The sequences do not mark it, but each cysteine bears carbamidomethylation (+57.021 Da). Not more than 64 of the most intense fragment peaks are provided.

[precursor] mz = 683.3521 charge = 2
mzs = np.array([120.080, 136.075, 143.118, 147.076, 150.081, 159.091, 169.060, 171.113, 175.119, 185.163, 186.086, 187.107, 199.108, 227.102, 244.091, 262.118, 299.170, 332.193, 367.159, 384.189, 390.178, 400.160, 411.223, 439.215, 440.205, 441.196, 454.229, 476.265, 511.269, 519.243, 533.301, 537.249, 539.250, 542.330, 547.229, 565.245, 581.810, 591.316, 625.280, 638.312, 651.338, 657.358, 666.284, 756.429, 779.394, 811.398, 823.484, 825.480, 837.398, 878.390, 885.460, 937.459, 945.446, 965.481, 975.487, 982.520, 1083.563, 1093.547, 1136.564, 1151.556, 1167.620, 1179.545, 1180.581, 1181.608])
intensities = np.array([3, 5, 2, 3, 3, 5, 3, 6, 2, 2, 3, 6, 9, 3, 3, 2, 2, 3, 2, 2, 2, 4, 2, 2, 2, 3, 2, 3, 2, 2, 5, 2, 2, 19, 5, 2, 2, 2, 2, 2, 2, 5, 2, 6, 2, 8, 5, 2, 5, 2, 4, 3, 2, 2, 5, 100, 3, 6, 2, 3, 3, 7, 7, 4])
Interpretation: ANPTPEVDPIGAGK (0.99)
Mods: none
Monoisotopic mass: 1364.6936 Da
Mass error: -2.9 ppm
Intensity explained: 57%
Order taken from the database: A1-N2, P9-I10, G11-K14
Matched peaks: [(332.193, "y4"), (542.330, "y6"), (657.358, "y7"), (756.429, "y8"), (885.460, "y9"), (982.520, "y10"), (1083.563, "y11"), (186.086, "b2"), (384.189, "b4"), (187.107, "y2-NH3"), (965.481, "y10-NH3"), (581.810, "y12-H2O 2+"), (169.060, "b2-NH3"), (367.159, "b4-NH3"), (143.118, "internal IG-CO"), (171.113, "internal IG"), (199.108, "internal PT"), (227.102, "internal PE"), (299.170, "internal IGAG"), (441.196, "internal PEVD"), (651.338, "internal PEVDPI")]

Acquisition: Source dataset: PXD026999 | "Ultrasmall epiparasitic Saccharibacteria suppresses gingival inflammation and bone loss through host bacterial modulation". Sampled organism(s): Schaalia odontolytica. Cells grown 24 h in BHI; SDS boiling, freeze-thaw and washes to purify cell walls; mutanolysin release of cell wall proteins; FASP trypsin digestion; C18 cleanup; nanoLC-MS/MS on Orbitrap Fusion. Experimental condition: material: cell wall; medium: brain heart infusion (BHI) broth; time: 24 h growth; extract: mutanolysin-released cell wall proteins. The proteins were cleaved with trypsin. The peptides were measured on Orbitrap Fusion.